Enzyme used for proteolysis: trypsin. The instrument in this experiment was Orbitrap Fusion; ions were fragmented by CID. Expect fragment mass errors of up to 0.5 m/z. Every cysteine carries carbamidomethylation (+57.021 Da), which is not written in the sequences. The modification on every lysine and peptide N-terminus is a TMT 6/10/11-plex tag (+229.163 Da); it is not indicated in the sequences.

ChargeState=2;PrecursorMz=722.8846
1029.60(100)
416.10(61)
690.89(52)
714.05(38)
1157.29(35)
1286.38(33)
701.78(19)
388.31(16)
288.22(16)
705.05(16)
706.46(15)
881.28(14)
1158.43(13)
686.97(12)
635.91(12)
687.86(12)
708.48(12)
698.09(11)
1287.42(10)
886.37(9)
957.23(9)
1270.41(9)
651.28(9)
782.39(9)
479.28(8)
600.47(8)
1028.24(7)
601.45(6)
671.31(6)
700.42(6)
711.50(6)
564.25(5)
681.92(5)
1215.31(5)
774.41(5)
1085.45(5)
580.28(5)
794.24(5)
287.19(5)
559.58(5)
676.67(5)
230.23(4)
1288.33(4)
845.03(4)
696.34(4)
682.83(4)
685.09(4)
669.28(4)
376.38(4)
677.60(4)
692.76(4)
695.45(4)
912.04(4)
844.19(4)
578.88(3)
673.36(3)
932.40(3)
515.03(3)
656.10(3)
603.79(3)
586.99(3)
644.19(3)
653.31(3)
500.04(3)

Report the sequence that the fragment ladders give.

A neutral mass of 1443.755 Da follows from the precursor at m/z 722.8846 with charge 2+.

y ions: C-terminus first, starting mass water plus a proton (19.018):
y2 288.22: +269.20 = perhaps L/I + R (order unknown)
y ion 686.97: +398.75 = a gap (residues unknown)
y ion 774.41: +87.44 = S
y ion 932.40: +157.99 = perhaps A + S, or G + T (order unknown)
y ion 1029.60: +97.20 = P
From the final y ion to the full peptide (MH+): 415.16 = perhaps W, or A + D, or E + G, or S + V, after taking off the terminal +229.16 (order unknown)

b fragments, read from the N-terminus, starting with one proton (1.007):
b1 287.19: +286.18 = G with the terminal +229.16
b2 416.10: +128.91 = E
b4 600.47: +184.37 = perhaps A + L/I, or P + S (order unknown)
b5 671.31: +70.84 = A
b7 886.37: +215.06 = perhaps N + T, or Q + S (order unknown)
b8 957.23: +70.86 = A
b9 1028.24: +71.01 = A
b10 1157.29: +129.05 = E
b11 1270.41: +113.12 = L/I
The whole peptide (MH+ - H2O) lies 156.34 above the last b ion, matching R

Across the two ladders, b 600.47 to the complement of y 932.40: 87.10 = S
Across the two ladders, b 886.37 to the complement of y 686.97: 127.57 = Q

Assigned peptide GEPSASQAAELR, theoretical mass 1443.752 Da. The steps do not tell L from I, so the letters chosen there are not shown by the ladders.

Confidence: high
Peak labels:
y2: 288.22
y6: 686.97
y7: 774.41
y9: 932.40
y10: 1029.60
b1: 287.19
b2: 416.10
b4: 600.47
b5: 671.31
b7: 886.37
b8: 957.23
b9: 1028.24
b10: 1157.29
b11: 1270.41
y6-H2O: 669.28
b5-H2O: 653.31
parent-H2O 2+: 714.05